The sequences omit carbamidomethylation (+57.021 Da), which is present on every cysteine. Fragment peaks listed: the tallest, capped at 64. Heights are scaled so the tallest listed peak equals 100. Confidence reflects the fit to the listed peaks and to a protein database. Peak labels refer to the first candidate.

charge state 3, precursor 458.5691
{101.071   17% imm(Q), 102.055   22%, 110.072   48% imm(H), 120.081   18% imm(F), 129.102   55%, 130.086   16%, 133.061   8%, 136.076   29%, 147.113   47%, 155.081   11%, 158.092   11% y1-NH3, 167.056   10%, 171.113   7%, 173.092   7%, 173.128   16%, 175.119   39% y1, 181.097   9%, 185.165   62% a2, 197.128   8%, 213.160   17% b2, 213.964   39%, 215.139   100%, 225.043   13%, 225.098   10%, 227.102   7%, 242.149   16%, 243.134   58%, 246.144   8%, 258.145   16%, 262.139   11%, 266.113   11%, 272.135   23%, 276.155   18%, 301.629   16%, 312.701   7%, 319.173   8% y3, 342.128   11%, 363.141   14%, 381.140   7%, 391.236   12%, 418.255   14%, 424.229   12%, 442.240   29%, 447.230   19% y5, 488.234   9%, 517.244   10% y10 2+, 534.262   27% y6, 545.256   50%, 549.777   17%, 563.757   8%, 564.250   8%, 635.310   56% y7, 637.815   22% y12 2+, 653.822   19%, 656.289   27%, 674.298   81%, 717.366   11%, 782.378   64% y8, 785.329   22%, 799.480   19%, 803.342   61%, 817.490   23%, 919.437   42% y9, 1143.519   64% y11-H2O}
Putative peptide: VLQNHFTSGAGSR
Certainty: near certain
Theoretical neutral mass: 1372.6848 Da; Explained intensity: 33%; Cleavages seen: 10 of 12; Termini: one end was not made by the enzyme; Order taken from the database: G9-A10, G11-S12

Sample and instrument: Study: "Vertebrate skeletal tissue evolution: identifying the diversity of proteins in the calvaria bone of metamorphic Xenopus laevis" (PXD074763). Source organism: Xenopus laevis. Sample details: material: calvaria bone (frontoparietal); time: stage NF60 (metamorphic tadpole). Digestion protease: trypsin. Instrument used: Q Exactive HF-X. Note that fragments of known charge are reported as if singly charged.